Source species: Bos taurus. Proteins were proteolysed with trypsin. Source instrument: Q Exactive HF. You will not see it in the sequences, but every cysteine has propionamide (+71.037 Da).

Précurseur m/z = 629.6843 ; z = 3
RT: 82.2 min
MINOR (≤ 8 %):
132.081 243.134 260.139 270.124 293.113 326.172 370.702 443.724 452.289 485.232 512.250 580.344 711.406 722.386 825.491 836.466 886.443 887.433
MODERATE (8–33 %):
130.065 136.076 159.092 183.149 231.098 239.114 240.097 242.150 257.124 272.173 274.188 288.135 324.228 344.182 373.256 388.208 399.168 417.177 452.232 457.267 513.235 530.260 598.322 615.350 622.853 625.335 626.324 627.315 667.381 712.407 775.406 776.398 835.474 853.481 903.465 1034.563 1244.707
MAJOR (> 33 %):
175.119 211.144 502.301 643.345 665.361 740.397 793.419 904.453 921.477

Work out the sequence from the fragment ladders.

The uncharged mass of the precursor at m/z 629.6843 (3+) is 1886.031 Da.

y series, C-terminal end first, starting from the mass of water plus a proton (19.018):
y1 175.119: +156.101 = R
y2 274.188: +99.069 = V
y3 373.256: +99.068 = V
y4 502.301: +129.045 = E
y5 665.361: +163.060 = Y
y6 793.419: +128.058 = Q
y7 921.477: +128.058 = Q
y8 1034.563: +113.086 = L/I
y10 1244.707: +210.144 = a gap (could be L/I + P, in either order)
How far from the last y ion to MH+? 642.33 = an unassigned stretch

b ladder as read from the N-terminus, with a proton (1.007) as the base:
b2 288.135: +287.128 = a gap (could be C(+71.04) + L/I, or M + R, or T + W, in either order)
b3 417.177: +129.042 = E
b4 530.260: +113.083 = L/I
b5 643.345: +113.085 = L/I
b6 740.397: +97.052 = P
b7 853.481: +113.084 = L/I

Combined: <287.128>ELLPLLQQYEVVR. These steps give only the mass of each gap. L is written for L/I.

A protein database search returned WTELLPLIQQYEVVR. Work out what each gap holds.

287.128 = WT (calculated 287.127)
The peptide's calculated mass is 1886.030 Da.

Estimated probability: 99%
Matched peaks:
136.08 imm. Y
159.09 imm. W
175.12 y1
183.15 int(LP-28)
211.14 int(LP)
231.10 int(TE)
242.15 int(IQ)
243.13 int(EL)
257.12 int(QQ)
260.14 a2
270.12 b2-18
274.19 y2
288.14 b2
293.11 int(YE)
324.23 int(LLP)
326.17 int(TEL-18)
344.18 int(TEL)
373.26 y3
388.21 y6-18^2
399.17 b3-18
417.18 b3
452.29 int(PLIQ)
457.27 int(TELL)
502.30 y4
512.25 b4-18
530.26 b4
580.34 int(PLIQQ)
615.35 a5
622.85 y10^2
625.34 b5-18
643.35 b5
665.36 y5
712.41 a6
722.39 b6-18
740.40 b6
775.41 y6-18
776.40 y6-17
793.42 y6
825.49 a7
835.47 b7-18
853.48 b7
903.47 y7-18
904.45 y7-17
921.48 y7
1034.56 y8
1244.71 y10